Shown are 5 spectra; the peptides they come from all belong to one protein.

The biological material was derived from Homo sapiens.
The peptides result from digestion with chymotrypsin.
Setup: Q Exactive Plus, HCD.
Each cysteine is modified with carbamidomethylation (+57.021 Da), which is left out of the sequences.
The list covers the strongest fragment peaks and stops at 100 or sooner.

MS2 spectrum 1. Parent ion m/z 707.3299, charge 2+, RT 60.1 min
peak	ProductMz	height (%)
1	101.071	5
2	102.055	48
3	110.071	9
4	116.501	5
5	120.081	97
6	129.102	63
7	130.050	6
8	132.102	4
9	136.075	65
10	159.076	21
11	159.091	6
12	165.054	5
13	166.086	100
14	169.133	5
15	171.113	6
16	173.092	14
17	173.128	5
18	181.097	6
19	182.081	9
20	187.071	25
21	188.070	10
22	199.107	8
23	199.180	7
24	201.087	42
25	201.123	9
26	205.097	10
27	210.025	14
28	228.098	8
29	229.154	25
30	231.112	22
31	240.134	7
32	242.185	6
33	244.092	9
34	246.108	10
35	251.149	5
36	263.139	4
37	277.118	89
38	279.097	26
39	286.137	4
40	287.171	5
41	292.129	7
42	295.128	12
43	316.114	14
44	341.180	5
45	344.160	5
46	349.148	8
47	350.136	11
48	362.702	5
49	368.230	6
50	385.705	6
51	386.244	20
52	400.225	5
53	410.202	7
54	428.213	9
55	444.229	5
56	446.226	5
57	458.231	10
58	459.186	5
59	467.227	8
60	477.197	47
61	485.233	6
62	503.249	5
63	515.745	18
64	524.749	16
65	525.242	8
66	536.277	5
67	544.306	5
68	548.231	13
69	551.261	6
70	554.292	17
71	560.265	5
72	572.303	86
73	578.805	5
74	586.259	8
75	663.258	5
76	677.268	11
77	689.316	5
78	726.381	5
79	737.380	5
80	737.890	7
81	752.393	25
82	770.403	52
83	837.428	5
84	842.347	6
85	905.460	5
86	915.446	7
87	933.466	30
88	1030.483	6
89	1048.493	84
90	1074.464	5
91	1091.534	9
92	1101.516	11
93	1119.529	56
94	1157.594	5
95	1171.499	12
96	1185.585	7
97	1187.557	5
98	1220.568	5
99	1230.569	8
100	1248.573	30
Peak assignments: y1 (166.086), y2 (295.128), y7 (842.347), b3 (287.171), b6 (572.303), b8 (770.403), b8++ (385.705), b9 (933.466), b10 (1048.493), b10++ (524.749), b11 (1119.529), b11++ (560.265), b12 (1248.573), y2-H2O (277.118), b4-H2O (368.230), b6-H2O (554.292), b8-H2O (752.393), b9-H2O (915.446), b9-H2O++ (458.231), b10-H2O (1030.483), b10-H2O++ (515.745), b11-H2O (1101.516), b11-H2O++ (551.261), b12-H2O (1230.569), a6 (544.306), a11 (1091.534), int(GT) (159.076), int(PT-CO) (171.113), int(AE-CO) (173.092), int(TV-CO) (173.128), int(PT-H2O) (181.097), int(GE) (187.071), int(PT) (199.107), int(AE) (201.087), int(TV) (201.123), int(YD) (279.097), int(VGE) (286.137), int(DAE) (316.114), int(YDA) (350.136), int(PTYD) (477.197), int(PTYDA) (548.231), imm(E) (102.055), imm(F) (120.081), imm(Y) (136.075)
Proposed peptide: KGTVGEPTYDAEF, 0.99

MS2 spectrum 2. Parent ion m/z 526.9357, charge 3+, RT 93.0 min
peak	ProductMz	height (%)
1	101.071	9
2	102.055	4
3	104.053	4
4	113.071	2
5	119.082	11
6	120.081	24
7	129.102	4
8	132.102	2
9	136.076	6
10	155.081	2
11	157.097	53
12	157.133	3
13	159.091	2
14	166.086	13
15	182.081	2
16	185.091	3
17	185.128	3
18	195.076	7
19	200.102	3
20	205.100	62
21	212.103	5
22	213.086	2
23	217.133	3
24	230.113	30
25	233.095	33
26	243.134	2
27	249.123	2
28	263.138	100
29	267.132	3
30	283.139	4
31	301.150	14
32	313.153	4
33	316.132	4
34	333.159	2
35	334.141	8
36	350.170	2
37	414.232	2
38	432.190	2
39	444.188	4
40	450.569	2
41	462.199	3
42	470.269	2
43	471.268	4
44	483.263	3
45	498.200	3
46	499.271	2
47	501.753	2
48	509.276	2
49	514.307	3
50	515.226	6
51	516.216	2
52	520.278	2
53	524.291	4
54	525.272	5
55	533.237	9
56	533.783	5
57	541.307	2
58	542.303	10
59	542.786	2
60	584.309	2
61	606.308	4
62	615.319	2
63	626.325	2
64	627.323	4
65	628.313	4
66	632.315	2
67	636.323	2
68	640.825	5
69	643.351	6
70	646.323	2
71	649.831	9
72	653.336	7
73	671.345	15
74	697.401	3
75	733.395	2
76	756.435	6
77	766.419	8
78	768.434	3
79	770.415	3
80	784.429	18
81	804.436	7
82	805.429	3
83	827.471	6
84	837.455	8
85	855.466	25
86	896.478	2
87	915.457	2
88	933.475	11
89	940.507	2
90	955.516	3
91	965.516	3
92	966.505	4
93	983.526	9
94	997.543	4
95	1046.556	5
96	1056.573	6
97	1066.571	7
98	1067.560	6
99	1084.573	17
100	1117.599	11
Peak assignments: y1 (166.086), y2 (263.138), y3 (350.170), y7 (733.395), y8 (804.436), y9 (933.475), y10 (1046.556), y11 (1117.599), b2 (233.095), b3 (334.141), b4 (462.199), b5 (533.237), b6 (646.323), b9++ (501.753), b12++ (615.319), y9-H2O (915.457), b3-H2O (316.132), b4-H2O (444.188), b5-H2O (515.226), b5-NH3 (516.216), b6-H2O (628.313), b12-H2O++ (606.308), b13-H2O++ (649.831), a2 (205.100), int(SP-CO) (157.097), int(AL-CO) (157.133), int(SP) (185.091), int(AL) (185.128), int(QA) (200.102), int(TQ-H2O) (212.103), int(TQ) (230.113), int(LE) (243.134), int(TQA-H2O) (283.139), int(TQA) (301.150), int(TQAL) (414.232), int(MTQA) (432.190), int(LEAR) (470.269), imm(Q) (101.071), imm(E) (102.055), imm(M) (104.053), imm(F) (120.081)
Proposed peptide: TMTQALEARLGGSPF, 0.99

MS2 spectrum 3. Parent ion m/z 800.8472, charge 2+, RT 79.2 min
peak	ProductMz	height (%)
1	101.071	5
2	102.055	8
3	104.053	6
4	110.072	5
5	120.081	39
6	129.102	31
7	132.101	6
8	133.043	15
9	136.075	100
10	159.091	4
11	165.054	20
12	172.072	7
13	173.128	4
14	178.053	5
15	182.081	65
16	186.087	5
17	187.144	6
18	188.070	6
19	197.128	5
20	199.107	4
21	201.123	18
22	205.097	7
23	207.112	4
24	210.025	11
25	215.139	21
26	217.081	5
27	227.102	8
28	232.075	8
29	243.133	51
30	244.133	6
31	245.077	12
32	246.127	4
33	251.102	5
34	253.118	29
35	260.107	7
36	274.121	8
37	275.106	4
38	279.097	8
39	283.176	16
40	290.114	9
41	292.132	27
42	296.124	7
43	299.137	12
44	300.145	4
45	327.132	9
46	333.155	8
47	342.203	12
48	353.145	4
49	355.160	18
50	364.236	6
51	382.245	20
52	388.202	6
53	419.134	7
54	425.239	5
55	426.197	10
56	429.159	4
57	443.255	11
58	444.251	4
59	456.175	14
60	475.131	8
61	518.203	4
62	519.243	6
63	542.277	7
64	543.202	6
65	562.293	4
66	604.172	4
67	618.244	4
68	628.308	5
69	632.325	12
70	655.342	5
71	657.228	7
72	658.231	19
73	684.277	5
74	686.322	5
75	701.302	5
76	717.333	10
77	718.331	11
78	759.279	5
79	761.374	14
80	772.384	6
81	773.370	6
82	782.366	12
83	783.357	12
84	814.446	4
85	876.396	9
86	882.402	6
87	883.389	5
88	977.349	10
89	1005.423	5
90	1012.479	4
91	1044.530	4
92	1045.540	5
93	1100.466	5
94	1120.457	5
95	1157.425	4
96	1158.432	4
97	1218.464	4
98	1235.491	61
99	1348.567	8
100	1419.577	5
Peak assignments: y1 (182.081), y2 (253.118), b3 (388.202), b4 (519.243), b5 (632.325), b6 (761.374), b7 (876.396), b8 (1005.423), b9 (1120.457), b10 (1235.491), b10++ (618.244), b11 (1348.567), b10-NH3 (1218.464), b12-H2O++ (701.302), int(DEDD) (475.131), imm(Q) (101.071), imm(E) (102.055), imm(M) (104.053), imm(Y) (136.075)
Proposed peptide: KMQMLEDEDDLAY, 0.99

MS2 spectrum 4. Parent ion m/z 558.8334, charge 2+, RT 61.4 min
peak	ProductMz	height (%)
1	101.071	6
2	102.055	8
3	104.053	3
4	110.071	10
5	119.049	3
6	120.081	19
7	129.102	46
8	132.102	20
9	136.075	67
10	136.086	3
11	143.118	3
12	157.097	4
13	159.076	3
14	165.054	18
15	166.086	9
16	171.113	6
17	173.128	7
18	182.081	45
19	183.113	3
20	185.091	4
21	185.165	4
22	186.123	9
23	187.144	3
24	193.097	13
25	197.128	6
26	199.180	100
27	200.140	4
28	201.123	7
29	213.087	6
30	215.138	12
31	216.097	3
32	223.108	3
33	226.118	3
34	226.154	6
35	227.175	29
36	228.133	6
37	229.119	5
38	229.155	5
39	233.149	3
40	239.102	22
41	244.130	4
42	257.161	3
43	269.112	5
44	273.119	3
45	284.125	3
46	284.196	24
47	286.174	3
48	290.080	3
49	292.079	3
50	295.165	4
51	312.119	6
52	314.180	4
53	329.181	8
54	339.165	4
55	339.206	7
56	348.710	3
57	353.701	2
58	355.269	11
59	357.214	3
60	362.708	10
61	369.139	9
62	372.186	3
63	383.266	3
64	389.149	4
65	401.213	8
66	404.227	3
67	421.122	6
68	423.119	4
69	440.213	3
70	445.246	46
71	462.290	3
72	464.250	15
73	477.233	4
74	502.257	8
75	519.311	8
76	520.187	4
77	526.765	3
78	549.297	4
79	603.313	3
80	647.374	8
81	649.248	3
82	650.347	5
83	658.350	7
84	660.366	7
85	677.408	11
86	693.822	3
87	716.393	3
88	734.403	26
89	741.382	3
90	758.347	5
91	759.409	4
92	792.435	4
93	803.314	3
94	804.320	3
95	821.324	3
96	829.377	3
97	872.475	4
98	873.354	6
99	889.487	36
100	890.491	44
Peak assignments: y1 (132.102), y2 (233.149), y4 (462.290), y5 (519.311), y7 (647.374), y8 (734.403), y10 (890.491), b2 (227.175), b3 (284.196), b4 (383.266), y2-H2O (215.138), y8-H2O (716.393), y10-H2O (872.475), a2 (199.180), a4 (355.269), int(SGA) (216.097), int(GVS-H2O) (226.118), int(GVS) (244.130), int(AGK) (257.161), int(SGAG) (273.119), int(GAGK) (314.180), int(IGVS) (357.214)
Proposed peptide: LIGVSGAGKTTL, 0.99

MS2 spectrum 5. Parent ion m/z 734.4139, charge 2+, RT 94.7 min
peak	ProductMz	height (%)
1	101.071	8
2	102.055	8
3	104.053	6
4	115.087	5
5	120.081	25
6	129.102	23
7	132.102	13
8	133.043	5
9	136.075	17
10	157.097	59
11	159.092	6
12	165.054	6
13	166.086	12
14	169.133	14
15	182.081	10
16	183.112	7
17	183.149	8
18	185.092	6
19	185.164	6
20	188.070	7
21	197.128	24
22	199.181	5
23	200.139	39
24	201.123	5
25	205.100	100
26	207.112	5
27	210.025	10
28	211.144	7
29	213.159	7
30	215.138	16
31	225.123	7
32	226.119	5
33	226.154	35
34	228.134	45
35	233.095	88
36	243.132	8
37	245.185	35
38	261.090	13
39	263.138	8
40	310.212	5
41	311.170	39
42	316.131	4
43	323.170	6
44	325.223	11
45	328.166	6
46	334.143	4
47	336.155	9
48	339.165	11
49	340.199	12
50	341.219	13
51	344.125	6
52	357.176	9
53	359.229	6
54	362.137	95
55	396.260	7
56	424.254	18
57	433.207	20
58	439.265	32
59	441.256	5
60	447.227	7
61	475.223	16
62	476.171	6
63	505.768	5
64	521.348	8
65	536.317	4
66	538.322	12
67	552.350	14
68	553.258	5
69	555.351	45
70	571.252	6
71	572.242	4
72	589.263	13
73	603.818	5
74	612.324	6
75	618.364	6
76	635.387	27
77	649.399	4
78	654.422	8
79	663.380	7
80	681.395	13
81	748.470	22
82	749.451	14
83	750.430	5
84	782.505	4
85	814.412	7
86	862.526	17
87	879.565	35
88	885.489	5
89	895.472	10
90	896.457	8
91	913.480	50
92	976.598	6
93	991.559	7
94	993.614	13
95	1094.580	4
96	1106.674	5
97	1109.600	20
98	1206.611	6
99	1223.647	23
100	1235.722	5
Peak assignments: y1 (132.102), y2 (245.185), y3 (359.229), y5 (555.351), y6 (654.422), y7 (782.505), y8 (879.565), y9 (993.614), y11 (1235.722), y11++ (618.364), b2 (233.095), b3 (362.137), b4 (475.223), b5 (589.263), b7 (814.412), b8 (913.480), b9++ (505.768), b10 (1109.600), b11 (1223.647), b11++ (612.324), y3-H2O (341.219), y5-NH3 (538.322), y8-NH3 (862.526), b3-H2O (344.125), b5-H2O (571.252), b5-NH3 (572.242), b8-H2O (895.472), b8-NH3 (896.457), b11-NH3 (1206.611), b11-NH3++ (603.818), a2 (205.100), a3 (334.143), a4 (447.227), a8 (885.489), int(VP-CO) (169.133), int(VP) (197.128), int(IN-CO) (200.139), int(EI-CO) (215.138), int(EI-H2O) (225.123), int(PK) (226.154), int(IN) (228.134), int(EI) (243.132), int(ME) (261.090), int(PVN) (311.170), int(PKV) (325.223), int(EIN-H2O) (339.165), int(NPK) (340.199), int(EIN) (357.176), int(PVNL) (424.254), int(NPKV) (439.265), int(PKVPV) (521.348), int(PKVPVN) (635.387), imm(E) (102.055), imm(M) (104.053)
Proposed peptide: TMEINPKVPVNLL, 0.99

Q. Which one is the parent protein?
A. Cytoplasmic dynein 1 heavy chain 1 (DYNC1H1, Q14204).